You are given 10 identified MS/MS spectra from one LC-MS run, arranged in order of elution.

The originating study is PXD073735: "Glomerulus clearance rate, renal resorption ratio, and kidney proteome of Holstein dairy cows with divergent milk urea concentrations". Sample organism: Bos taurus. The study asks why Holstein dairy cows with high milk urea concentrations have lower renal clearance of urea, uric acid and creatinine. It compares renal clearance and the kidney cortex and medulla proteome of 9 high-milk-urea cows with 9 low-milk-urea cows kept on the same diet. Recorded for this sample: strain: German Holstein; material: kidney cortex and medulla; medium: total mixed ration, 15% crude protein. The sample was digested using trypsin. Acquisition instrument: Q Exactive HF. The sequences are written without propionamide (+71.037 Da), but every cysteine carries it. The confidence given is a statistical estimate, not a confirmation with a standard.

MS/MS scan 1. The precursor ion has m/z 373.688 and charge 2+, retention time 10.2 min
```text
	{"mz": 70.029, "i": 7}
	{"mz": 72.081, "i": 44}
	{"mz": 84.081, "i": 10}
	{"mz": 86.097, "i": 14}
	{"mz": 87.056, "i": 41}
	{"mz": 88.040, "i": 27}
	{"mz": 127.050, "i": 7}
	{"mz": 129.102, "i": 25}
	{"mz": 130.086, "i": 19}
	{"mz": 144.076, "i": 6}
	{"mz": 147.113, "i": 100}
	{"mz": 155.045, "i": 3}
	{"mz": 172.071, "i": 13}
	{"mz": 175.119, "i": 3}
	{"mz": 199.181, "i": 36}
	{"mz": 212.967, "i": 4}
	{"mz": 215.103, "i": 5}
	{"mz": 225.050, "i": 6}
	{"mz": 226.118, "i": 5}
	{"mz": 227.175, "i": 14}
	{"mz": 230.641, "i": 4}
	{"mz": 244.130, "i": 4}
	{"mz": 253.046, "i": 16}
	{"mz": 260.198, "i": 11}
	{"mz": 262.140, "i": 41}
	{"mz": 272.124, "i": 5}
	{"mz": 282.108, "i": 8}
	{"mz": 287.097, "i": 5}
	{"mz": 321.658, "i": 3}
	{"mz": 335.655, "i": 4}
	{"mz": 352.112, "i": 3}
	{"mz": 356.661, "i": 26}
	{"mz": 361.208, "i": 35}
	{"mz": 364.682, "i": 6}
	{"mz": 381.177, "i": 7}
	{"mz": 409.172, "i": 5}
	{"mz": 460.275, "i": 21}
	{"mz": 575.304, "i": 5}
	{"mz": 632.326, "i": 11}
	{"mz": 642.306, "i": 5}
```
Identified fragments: 147.11: y1; 262.14: y2; 361.21: y3; 460.28: y4; 230.64: y4 2+; 575.30: y5; 632.33: y6; 172.07: b2; 287.10: b3; 129.10: y1-H2O; 130.09: y1-NH3; 244.13: y2-H2O; 155.05: b2-NH3; 87.06: a1; 144.08: a2; 364.68: precursor-H2O 2+; 215.10: internal-DV; 272.12: internal-GDV; 72.08: imm. V; 84.08: imm. K-NH3; 88.04: imm. D
Match: NGDVVDK 99%

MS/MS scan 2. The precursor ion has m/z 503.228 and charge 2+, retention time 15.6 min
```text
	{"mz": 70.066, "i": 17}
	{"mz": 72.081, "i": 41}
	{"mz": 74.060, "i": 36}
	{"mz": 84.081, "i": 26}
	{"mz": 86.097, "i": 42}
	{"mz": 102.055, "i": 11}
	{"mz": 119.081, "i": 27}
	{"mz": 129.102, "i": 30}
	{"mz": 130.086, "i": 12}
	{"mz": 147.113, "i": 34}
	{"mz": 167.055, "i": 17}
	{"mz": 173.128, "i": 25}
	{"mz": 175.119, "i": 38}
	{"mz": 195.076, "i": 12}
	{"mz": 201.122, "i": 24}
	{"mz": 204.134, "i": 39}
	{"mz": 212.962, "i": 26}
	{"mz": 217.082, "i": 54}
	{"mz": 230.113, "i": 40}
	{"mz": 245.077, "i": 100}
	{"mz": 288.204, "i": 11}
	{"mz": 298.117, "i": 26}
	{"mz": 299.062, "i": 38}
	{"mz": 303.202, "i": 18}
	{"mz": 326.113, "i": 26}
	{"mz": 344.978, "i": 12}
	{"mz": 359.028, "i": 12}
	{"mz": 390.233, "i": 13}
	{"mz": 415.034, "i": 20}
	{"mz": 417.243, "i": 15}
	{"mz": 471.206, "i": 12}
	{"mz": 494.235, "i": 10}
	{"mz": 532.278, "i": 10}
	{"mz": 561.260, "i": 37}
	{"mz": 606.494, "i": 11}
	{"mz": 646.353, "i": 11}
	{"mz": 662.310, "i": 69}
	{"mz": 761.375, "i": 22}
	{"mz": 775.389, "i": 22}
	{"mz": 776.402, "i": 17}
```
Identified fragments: 175.12: y1; 561.26: y5; 662.31: y6; 761.38: y7; 245.08: b2; 217.08: a2; 72.08: imm. V; 74.06: imm. T; 102.06: imm. E
Match: DEVTGEEAR 99%

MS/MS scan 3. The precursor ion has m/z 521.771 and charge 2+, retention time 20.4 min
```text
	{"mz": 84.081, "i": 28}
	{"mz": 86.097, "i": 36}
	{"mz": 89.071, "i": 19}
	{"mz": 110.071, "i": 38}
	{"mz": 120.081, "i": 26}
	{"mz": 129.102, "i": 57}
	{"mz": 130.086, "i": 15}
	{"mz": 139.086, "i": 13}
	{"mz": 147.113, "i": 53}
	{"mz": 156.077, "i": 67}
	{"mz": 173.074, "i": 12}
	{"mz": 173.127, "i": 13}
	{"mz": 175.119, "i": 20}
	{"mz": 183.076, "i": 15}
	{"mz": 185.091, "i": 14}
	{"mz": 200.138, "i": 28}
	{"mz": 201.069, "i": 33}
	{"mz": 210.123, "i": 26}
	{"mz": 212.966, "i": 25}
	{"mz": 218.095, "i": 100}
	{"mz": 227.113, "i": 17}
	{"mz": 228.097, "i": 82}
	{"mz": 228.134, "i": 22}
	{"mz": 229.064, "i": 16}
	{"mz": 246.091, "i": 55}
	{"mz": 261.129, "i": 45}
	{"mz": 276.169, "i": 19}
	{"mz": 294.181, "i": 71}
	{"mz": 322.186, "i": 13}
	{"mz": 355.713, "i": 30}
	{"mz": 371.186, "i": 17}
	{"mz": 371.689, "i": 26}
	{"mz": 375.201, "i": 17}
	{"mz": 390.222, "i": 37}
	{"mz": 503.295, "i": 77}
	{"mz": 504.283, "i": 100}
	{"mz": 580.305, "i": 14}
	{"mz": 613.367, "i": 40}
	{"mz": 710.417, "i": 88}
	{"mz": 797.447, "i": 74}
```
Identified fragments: 147.11: y1; 613.37: y6; 710.42: y7; 355.71: y7 2+; 797.45: y8; 246.09: b2; 129.10: y1-H2O; 130.09: y1-NH3; 200.14: y2-H2O; 390.22: y8-H2O 2+; 218.10: a2; 84.08: imm. K-NH3
Match: ACSPPQAVAK 90%

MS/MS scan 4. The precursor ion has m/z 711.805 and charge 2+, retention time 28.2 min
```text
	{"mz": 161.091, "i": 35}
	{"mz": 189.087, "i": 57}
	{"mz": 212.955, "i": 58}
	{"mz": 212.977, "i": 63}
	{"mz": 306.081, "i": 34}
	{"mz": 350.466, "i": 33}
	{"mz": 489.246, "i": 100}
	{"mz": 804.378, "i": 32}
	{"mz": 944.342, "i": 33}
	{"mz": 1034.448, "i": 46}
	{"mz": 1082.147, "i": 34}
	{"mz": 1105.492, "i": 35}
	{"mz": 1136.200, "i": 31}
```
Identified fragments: 489.25: y4; 804.38: y7; 1034.45: y9; 1105.49: y10; 189.09: b2; 161.09: a2
Match: TSEADDDSLPACK 90%

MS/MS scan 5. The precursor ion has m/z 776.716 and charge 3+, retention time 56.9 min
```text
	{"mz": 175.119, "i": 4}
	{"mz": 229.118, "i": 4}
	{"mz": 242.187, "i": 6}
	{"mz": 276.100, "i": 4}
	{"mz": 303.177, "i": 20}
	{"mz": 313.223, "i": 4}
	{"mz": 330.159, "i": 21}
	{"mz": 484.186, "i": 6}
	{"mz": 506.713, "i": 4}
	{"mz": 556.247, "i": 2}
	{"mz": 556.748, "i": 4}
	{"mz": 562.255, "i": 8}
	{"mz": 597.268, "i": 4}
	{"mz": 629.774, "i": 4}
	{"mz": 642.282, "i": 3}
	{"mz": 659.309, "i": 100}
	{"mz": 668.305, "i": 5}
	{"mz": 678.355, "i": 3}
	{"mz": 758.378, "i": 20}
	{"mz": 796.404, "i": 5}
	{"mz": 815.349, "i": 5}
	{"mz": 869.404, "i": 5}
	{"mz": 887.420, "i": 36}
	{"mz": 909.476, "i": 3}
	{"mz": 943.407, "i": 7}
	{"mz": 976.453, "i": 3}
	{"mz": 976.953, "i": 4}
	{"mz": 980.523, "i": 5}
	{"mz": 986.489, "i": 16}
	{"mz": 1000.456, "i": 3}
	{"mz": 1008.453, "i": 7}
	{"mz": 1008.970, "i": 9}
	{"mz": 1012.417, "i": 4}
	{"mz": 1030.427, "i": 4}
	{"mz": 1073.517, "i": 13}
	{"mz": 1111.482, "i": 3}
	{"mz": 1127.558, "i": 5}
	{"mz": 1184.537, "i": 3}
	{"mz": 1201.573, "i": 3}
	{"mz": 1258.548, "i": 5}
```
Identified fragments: 175.12: y1; 303.18: y3; 562.26: y6; 659.31: y7; 330.16: y7 2+; 758.38: y8; 887.42: y9; 986.49: y10; 1073.52: y11; 1201.57: y12; 1008.45: y19 2+; 313.22: b3; 796.40: b7; 909.48: b8; 980.52: b9; 1127.56: b10; 642.28: y7-NH3; 869.40: y9-H2O; 229.12: internal-DL; 242.19: internal-LK; 276.10: internal-M[+15.9949]Q; 484.19: internal-PPCD; 597.27: internal-PPCDL; 668.31: internal-PPCDLA
Match: ALKPPCDLAM[+15.9949]QSVEVPGSDGAR 99%

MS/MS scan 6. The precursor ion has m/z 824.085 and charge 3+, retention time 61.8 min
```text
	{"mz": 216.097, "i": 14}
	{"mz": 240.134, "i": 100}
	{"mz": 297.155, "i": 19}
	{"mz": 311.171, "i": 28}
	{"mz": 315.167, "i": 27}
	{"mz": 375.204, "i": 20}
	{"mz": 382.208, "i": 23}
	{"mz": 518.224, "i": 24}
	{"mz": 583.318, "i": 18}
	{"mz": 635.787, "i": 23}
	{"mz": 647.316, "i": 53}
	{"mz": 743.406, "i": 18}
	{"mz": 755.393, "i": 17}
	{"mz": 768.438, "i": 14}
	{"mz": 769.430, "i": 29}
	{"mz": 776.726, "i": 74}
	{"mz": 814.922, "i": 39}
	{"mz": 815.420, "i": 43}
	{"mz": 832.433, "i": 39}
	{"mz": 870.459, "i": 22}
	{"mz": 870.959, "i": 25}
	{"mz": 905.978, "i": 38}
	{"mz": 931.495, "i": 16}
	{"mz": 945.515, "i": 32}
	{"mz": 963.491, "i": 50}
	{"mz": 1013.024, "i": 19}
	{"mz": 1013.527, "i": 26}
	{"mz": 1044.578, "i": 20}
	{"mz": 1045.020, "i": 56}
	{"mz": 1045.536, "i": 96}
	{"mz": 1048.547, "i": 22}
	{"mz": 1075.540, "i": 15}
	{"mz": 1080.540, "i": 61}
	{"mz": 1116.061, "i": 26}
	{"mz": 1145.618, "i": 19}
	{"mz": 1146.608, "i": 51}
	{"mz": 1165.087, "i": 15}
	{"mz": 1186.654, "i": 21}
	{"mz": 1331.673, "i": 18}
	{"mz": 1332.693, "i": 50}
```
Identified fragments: 647.32: y5; 832.43: y7; 945.52: y8; 1186.65: y10; 769.43: y13 2+; 870.46: y15 2+; 905.98: y16 2+; 963.49: y17 2+; 1045.02: y18 2+; 1080.54: y19 2+; 1116.06: y20 2+; 776.73: y21 3+; 240.13: b3; 311.17: b4; 382.21: b5; 583.32: y5-CH4SO; 768.44: y7-CH4SO; 931.50: y17-CH4SO 2+; 1013.02: y18-CH4SO 2+; 1048.55: y19-CH4SO 2+; 1075.54: b21-NH3 2+; 518.22: internal-PAAYD; 870.96: y15 2+ M+1; 1013.53: y18-CH4SO 2+ M+1
Match: AAPAAYDASDTHLQILGKPVM[+15.9949]ER 99%

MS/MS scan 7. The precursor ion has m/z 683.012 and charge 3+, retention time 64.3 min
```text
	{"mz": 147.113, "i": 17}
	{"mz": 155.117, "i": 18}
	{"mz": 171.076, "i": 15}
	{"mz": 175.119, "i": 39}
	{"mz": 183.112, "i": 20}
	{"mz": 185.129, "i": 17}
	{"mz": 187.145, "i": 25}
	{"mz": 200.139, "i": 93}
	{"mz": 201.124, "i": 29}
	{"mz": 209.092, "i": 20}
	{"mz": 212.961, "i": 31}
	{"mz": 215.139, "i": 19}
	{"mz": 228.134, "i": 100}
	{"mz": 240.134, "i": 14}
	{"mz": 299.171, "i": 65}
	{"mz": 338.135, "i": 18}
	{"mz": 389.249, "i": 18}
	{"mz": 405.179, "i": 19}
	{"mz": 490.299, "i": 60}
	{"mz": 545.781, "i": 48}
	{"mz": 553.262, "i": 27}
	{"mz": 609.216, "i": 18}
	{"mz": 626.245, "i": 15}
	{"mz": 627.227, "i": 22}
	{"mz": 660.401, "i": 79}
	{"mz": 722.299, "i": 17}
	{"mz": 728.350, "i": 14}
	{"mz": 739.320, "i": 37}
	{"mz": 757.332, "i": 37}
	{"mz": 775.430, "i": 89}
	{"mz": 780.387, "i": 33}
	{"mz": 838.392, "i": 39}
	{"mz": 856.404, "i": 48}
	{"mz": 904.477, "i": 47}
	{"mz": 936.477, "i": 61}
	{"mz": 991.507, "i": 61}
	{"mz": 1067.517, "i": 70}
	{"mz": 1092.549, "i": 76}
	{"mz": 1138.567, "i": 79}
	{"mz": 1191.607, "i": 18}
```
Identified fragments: 175.12: y1; 389.25: y3; 490.30: y4; 660.40: y6; 775.43: y7; 904.48: y8; 991.51: y9; 1092.55: y10; 1191.61: y11; 757.33: b7; 856.40: b8; 209.09: b2-NH3; 338.14: b3-NH3; 626.25: b6-H2O; 627.23: b6-NH3; 739.32: b7-H2O; 838.39: b8-H2O; 183.11: internal-SL-H2O; 187.15: internal-IT-CO; 201.12: internal-SL; 215.14: internal-IT
Match: QPESDSLVVTSEDGITTIR 99%

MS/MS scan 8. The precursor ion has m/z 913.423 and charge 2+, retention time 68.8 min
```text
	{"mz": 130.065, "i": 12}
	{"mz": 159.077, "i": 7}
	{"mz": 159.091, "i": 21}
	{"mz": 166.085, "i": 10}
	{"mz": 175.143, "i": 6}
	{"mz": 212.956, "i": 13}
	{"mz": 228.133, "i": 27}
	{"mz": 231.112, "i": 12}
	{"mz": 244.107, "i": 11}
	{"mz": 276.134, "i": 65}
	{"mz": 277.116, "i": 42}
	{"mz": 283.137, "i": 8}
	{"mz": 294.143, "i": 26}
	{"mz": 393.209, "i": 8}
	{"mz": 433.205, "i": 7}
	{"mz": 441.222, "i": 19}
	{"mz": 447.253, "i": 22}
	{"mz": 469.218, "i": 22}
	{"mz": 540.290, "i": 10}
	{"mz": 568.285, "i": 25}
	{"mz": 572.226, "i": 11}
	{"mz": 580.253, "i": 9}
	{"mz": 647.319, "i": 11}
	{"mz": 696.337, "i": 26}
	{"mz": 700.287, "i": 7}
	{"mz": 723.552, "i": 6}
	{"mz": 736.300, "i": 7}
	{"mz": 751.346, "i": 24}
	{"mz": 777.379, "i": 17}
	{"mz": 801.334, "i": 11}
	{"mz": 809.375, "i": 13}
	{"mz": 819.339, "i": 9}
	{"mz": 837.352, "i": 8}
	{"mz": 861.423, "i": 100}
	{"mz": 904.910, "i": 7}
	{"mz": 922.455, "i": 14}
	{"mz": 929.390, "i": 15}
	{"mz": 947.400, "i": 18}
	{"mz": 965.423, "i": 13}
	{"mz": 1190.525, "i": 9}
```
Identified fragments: 166.09: y1; 294.14: y2; 393.21: y3; 861.42: y8; 736.30: b8; 837.35: b9; 965.42: b10; 1190.53: b13; 276.13: y2-H2O; 277.12: y2-NH3; 819.34: b9-H2O; 947.40: b10-H2O; 904.91: precursor-NH3 2+; 283.14: internal-QPG; 469.22: internal-PGAGW; 568.29: internal-PGAGWV; 159.09: imm. W
Match: STGSTSSQTQPGAGWVQF 90%

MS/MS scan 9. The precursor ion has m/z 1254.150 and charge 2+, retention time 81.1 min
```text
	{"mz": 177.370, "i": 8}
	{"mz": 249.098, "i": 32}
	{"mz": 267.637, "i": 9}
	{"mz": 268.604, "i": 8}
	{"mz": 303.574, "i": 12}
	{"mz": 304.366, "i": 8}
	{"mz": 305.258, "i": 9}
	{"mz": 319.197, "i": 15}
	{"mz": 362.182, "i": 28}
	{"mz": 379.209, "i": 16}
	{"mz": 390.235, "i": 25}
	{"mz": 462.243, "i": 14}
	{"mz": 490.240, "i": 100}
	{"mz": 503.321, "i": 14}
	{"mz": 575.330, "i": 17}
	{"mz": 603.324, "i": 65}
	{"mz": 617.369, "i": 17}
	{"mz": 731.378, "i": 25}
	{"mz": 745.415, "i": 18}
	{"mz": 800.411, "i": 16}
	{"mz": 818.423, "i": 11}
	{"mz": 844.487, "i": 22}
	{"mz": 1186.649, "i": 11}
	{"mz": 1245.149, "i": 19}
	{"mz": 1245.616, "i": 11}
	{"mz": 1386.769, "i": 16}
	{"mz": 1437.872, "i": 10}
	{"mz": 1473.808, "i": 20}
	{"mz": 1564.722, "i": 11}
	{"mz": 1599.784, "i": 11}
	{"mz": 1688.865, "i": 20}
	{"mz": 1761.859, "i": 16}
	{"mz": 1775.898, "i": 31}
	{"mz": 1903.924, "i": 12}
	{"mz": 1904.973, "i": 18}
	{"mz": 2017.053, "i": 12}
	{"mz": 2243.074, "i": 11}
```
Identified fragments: 319.20: y3; 390.24: y4; 503.32: y5; 617.37: y6; 1904.97: y18; 249.10: b2; 362.18: b3; 490.24: b4; 603.32: b5; 731.38: b6; 818.42: b7; 800.41: b7-H2O; 462.24: a4; 575.33: a5; 1245.15: precursor-H2O 2+; 379.21: internal-HLQ
Match: [-17.0265]-QHLQIQSSQSSLDDVIKNLAATK 90%

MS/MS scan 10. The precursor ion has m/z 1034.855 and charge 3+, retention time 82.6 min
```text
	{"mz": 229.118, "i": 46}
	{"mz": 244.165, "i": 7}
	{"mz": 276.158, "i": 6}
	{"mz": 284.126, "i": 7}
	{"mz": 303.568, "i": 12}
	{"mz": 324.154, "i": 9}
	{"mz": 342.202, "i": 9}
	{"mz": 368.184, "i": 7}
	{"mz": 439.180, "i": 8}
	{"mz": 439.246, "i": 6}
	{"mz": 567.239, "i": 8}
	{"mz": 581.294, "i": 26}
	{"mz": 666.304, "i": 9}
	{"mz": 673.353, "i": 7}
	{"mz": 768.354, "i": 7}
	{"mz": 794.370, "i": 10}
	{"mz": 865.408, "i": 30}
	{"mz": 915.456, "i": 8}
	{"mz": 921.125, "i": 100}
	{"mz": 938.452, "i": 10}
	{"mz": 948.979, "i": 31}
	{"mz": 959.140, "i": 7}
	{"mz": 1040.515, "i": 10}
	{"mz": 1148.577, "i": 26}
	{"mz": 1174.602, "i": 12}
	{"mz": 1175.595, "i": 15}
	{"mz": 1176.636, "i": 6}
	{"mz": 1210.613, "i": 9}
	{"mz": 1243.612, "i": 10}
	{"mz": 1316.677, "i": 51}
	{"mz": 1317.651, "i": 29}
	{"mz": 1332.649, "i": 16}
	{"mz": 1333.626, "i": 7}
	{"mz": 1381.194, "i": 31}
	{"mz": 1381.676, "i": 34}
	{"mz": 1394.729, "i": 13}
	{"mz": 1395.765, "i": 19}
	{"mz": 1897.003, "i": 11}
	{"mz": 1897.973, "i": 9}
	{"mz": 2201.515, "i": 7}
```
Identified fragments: 276.16: y2; 938.45: y8; 1148.58: y10; 1316.68: y12; 948.98: y17 2+; 1332.65: y24 2+; 1381.19: y25 2+; 921.13: y25 3+; 229.12: b2; 342.20: b3; 1210.61: y22-H2O 2+; 324.15: internal-PPE; 439.18: internal-PPED; 567.24: internal-PPEDQ; 581.29: internal-PPEEK; 666.30: internal-PPEDQV
Match: VELPPEDQVQAPPEEKPAPLATEVFDEK 90%